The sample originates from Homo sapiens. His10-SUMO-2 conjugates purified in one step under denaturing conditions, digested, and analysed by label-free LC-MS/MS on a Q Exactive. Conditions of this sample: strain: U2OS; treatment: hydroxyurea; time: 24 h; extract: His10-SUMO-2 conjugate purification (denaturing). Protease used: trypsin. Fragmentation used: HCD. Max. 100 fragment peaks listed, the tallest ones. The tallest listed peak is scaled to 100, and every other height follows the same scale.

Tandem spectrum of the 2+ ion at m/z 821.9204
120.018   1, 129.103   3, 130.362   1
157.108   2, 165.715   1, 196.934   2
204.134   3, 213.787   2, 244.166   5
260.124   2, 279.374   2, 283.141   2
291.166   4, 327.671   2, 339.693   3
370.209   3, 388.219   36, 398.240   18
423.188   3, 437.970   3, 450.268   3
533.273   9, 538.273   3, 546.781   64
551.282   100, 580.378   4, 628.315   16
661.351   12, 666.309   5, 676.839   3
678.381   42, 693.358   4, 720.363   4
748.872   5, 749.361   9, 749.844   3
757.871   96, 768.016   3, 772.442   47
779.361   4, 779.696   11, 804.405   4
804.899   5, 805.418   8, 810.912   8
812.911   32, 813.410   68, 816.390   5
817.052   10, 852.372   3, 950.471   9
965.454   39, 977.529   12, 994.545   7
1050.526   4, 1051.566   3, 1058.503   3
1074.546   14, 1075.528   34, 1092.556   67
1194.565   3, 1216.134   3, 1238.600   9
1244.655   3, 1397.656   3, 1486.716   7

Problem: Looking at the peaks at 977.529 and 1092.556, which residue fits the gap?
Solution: Here the gap is 115.027, a match for aspartate (D) with its residue mass of 115.027.

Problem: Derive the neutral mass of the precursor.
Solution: First m/z − 1.00728, then × 2: 1641.826 Da.

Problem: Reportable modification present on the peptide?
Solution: Nope.

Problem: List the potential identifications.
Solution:
1. RHRLDLGEDYPSGK (99%)

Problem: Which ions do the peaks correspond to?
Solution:
y1-H2O 129.103
y2 204.134
y3 291.166
y4-H2O 370.209
y4 388.219
b3 450.268
y5-H2O 533.273
b9-NH3 2+ 538.273
b9 2+ 546.781
y5 551.282
b10 2+ 628.315
b5-NH3 661.351
y6 666.309
b11 2+ 676.839
b5 678.381
b13 2+ 748.872
p-H2O 2+ 812.911
p-NH3 2+ 813.410
y8 852.372
y9 965.454
b8 977.529
b9-H2O 1074.546
b9-NH3 1075.528
b9 1092.556
b10-NH3 1238.600
y13 1486.716

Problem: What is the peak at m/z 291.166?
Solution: The peak at m/z 291.166 belongs to y3, i.e. the last 3 residues (SGK), charge 1+.

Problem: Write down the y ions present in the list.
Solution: y2, y3, y4, y5, y6, y8, y9 and y13.

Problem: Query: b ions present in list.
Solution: b3, b5, b8, b9, b10, b11 and b13.